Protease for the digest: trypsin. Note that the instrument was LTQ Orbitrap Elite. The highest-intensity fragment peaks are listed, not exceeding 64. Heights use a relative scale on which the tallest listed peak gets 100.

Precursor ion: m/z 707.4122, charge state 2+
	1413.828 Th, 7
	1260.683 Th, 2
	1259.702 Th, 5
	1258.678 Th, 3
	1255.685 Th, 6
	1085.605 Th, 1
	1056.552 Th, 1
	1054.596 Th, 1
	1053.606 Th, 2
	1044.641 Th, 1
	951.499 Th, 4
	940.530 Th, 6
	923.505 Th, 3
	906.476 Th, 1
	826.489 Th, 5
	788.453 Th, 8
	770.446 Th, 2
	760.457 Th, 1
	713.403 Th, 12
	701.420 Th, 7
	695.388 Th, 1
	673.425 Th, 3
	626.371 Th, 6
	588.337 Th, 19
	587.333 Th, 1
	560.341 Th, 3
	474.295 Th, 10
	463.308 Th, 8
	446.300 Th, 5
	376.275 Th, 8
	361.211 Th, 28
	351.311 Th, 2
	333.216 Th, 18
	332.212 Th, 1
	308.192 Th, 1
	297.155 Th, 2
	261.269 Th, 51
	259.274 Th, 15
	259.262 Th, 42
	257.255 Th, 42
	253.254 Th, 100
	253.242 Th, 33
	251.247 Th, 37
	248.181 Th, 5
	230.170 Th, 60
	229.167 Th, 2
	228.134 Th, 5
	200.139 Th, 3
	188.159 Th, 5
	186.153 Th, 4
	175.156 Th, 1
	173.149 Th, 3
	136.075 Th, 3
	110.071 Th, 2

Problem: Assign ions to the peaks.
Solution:
  376.275 y1
  463.308 y2
  626.371 y3
  713.403 y4
  826.489 y5
  940.530 y6
  1053.606 y7
  361.211 b1
  474.295 b2
  588.337 b3
  701.420 b4
  788.453 b5
  695.388 y4-H2O
  923.505 y6-NH3
  770.446 b5-H2O
  333.216 a1
  446.300 a2
  560.341 a3
  673.425 a4
  760.457 a5
  136.075 imm Y
  230.170 tag ion

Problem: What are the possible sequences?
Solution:
- (+229.16)-MINLSYSK(+229.16) [99%]

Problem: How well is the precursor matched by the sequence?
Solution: The theoretical value, m/z 707.4124, yields a relative error of -0.3 ppm.

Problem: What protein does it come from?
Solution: 26S proteasome regulatory subunit RPN3 (MGAL_10B088474, A0A8B6GHX0), residues 415 to 422.

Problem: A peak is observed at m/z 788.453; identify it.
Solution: Assignment for m/z 788.453: b5, i.e. the first 5 residues (MINLS), charge 1+.

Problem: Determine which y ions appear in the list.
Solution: y1, y2, y3, y4, y5, y6 and y7.